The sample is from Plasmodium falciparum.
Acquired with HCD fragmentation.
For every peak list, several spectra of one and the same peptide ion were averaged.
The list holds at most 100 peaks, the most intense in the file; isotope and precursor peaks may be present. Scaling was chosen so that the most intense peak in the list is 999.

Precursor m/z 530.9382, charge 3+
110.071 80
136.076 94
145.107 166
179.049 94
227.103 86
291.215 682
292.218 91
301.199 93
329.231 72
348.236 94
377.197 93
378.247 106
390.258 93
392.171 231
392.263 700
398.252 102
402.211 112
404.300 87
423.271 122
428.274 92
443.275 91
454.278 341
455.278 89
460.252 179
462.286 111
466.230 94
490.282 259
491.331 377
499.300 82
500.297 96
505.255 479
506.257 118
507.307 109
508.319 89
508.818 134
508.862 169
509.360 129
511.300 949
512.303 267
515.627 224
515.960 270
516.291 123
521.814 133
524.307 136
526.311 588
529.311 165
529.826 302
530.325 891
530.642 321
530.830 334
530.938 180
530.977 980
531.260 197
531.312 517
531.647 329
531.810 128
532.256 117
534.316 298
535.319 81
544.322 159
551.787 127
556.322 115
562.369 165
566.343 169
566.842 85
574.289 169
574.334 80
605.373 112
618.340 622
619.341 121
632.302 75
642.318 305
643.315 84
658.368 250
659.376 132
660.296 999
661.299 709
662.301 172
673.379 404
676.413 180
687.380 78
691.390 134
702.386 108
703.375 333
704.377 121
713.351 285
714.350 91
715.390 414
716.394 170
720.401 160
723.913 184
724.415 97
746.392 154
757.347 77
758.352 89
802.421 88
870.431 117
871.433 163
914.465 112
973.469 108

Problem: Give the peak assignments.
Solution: 392.17 is y3, 505.26 is y4, 642.32 is y5, 713.35 is y6, 973.47 is y8, 377.20 is b2, 490.28 is b3, 618.34 is b4, 715.39 is b5, 462.29 is a3, 530.94 is p 3+, 110.07 is Imm-H, 136.08 is Imm-Y, 145.11 is cleaved tag, 506.26 is y4 isotope, 619.34 is b4 isotope, 643.32 is y5 isotope, 714.35 is y6 isotope, 716.39 is b5 isotope

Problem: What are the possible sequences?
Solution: (itraq4)-TMIQPYAHLGC(cam)R
Confidence: very high

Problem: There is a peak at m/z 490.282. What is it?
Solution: You are looking at b3 at m/z 490.282, which corresponds to the first 3 residues (TMI), charge 1+.

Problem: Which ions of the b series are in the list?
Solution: b2, b3, b4 and b5.

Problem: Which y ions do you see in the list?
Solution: y3, y4, y5, y6 and y8.